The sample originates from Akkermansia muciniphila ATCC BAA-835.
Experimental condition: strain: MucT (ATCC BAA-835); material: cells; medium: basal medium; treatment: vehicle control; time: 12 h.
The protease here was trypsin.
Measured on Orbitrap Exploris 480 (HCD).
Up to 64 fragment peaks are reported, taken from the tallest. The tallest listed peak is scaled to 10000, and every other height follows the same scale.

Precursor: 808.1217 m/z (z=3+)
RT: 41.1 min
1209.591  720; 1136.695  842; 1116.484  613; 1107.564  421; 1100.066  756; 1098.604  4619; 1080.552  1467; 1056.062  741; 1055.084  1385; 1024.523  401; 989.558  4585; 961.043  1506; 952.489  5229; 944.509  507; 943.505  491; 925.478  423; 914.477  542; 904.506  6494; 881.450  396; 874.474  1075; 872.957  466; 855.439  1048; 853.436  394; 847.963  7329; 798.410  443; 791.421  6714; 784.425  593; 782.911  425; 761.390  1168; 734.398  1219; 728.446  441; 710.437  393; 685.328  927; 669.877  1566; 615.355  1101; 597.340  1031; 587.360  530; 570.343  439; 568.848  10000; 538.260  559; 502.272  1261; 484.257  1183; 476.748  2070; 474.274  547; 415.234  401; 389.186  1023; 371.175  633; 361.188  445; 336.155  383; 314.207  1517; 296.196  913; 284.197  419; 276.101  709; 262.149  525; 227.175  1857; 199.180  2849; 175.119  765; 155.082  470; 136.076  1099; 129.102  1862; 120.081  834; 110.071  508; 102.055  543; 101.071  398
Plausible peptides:
1. LLSMGLLINESDPVAVRGPLATR [high, 99%]
PTMs: none
Chemical formula: C106H184N30O32S
Precursor error: +0.8 ppm
Source protein: Iron-sulfur cluster carrier protein (Amuc_2037, B2UP76)
Position in protein: 181-203
Organism: Akkermansia muciniphila
Observed mass: 2421.343 Da
Fragment ions: y1 = 175.119, y11 = 1136.695, y11^2+ = 568.848, y13^2+ = 669.877, y14^2+ = 734.398, y15^2+ = 791.421, y16^2+ = 847.963, y17^2+ = 904.506, y18^2+ = 961.043, y19^2+ = 989.558, y20^2+ = 1055.084, y21^2+ = 1098.604, b2 = 227.175, b3 = 314.207, b5 = 502.272, b6 = 615.355, b7 = 728.446, y15-NH3^2+ = 782.911, b3-H2O = 296.196, b5-H2O = 484.257, b6-H2O = 597.340, a2 = 199.180, a5 = 474.274, a6 = 587.360, int(GP) = 155.082, int(SMG) = 276.101, int(GLL) = 284.197, int(LSMG) = 389.186, imm(E) = 102.055
Another precursor seems to contribute: TAYFNTTTTDVEGAPGLFFESR (3+), giving y2 = 262.149, b3 = 336.155, y4 = 538.260, y5 = 685.328, y6 = 798.410, y7 = 855.439, y8 = 952.489, y10 = 1080.552, b10 = 1116.484, y11 = 1209.591